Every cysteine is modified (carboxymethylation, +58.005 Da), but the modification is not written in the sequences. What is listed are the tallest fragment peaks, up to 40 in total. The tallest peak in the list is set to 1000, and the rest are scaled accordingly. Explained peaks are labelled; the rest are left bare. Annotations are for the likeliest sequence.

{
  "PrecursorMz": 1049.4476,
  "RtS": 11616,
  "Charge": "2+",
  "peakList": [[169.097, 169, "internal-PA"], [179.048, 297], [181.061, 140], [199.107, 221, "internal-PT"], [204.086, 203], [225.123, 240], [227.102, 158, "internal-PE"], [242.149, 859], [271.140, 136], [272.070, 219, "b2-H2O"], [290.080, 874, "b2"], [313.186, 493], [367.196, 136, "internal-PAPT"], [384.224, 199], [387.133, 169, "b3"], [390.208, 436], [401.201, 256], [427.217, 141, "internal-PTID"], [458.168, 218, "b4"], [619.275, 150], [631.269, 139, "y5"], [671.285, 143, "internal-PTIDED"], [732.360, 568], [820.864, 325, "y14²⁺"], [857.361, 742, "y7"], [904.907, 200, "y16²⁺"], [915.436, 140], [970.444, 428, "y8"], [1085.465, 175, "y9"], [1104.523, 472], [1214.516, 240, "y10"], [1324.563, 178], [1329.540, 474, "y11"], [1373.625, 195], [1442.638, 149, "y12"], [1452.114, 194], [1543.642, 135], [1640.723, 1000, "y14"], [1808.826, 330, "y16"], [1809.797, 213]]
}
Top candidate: CQPAPTIDEDLPEERPDD
P(correct): 99%
Modifications: only the fixed ones
Molecular formula: C86H132N22O37S
Precursor error: -1.8 ppm
Cleavages seen: 10 of 17
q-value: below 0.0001
Source protein: Adenosine receptor A1 (ADORA1, U3EV00)
Protein's organism: Callithrix jacchus
Measured neutral mass: 2096.881 Da
Order not shown by the fragments: C1-Q2, P5-T6, P12-E13, E14-D18

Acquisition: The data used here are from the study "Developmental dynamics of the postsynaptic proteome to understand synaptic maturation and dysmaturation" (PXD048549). The study's record names Callithrix jacchus and Mus musculus. Experimental condition: health: normal; time: adult; extract: postsynaptic density fraction. The enzyme used for digestion was trypsin. Mass spectrometer Q Exactive HF-X, fragmentation HCD.